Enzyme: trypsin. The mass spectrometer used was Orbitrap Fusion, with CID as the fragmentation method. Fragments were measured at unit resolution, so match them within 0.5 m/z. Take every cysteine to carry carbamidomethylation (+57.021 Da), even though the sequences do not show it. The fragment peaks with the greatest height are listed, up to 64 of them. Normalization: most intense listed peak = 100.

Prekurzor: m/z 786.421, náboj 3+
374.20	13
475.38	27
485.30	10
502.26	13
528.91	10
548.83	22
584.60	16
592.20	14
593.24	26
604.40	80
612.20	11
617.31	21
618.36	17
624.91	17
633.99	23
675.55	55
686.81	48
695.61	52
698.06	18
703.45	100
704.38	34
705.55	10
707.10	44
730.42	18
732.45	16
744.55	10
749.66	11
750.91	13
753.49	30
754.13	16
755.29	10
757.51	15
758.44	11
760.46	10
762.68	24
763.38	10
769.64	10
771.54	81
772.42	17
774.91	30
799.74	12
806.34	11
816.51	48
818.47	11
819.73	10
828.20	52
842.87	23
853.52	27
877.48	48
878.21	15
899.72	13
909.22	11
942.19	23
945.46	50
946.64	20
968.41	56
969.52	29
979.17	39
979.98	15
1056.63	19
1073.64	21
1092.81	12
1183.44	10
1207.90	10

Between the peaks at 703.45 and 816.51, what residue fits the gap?
The peaks are 113.06 apart, matching leucine or isoleucine (L/I) with residue mass 113.08.

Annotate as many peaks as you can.
374.20 y3+, 475.38 y4+, 604.40 y5+, 703.45 y6+, 816.51 y7+, 945.46 y8+, 1073.64 y9+, 695.61 y12++, 675.55 y17+++, 853.52 b7+, 968.41 b8+, 548.83 b9++, 707.10 b12++, 771.54 b13++, 828.20 b14++, 877.48 b15++, 942.19 b16++, 1056.63 y9-NH3+, 633.99 b11-H2O++, 698.06 b12-H2O++, 704.38 y6+ isotope, 946.64 y8+ isotope, 969.52 b8+ isotope

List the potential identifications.
* AFDHRLIDQSTQEIVETAKR (99%)